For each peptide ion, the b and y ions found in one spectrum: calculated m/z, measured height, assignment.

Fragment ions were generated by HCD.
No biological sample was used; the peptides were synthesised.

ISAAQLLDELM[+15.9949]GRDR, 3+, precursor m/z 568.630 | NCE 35
175.119/48 (y1)
201.123/31 (b2)
272.160/8 (b3)
290.146/4 (y2)
343.198/7 (b4)
382.198/3 (y6++)
446.719/38 (y7++)
471.256/8 (b5)
503.268/3 (y4)
504.232/10 (y8++)
560.774/30 (y9++)
584.340/6 (b6)
617.316/34 (y10++)
681.346/33 (y11++)
707.872/4 (b13++)
716.864/36 (y12++)
752.383/54 (y13++)
795.899/100 (y14++)
812.451/24 (b8)

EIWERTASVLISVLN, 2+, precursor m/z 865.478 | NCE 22
133.061/16 (y1)
246.145/100 (y2)
345.213/12 (y3)
432.245/56 (y4)
536.775/21 (b9++)
545.329/21 (y5)
593.317/79 (b10++)
649.859/70 (b11++)
658.413/30 (y6)
693.375/60 (b12++)
714.357/5 (b5)
742.909/28 (b13++)
799.451/47 (b14++)
815.405/5 (b6)
886.442/19 (b7)
973.474/7 (b8)
1072.542/79 (b9)
1185.626/47 (b10)
1298.710/84 (b11)
1385.742/19 (b12)
1484.811/40 (b13)
1487.822/42 (y13)

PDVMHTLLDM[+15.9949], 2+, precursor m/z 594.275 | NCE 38
166.053/100 (y1)
213.087/48 (b2)
281.080/77 (y2)
290.631/9 (b5++)
312.155/33 (b3)
341.155/26 (b6++)
394.164/10 (y3)
397.697/6 (b7++)
443.196/10 (b4)
507.248/4 (y4)
511.752/10 (b9++)
580.255/18 (b5)
681.302/19 (b6)
745.355/4 (y6)
794.387/16 (b7)
907.471/8 (b8)
1022.498/5 (b9)
1090.491/3 (y9)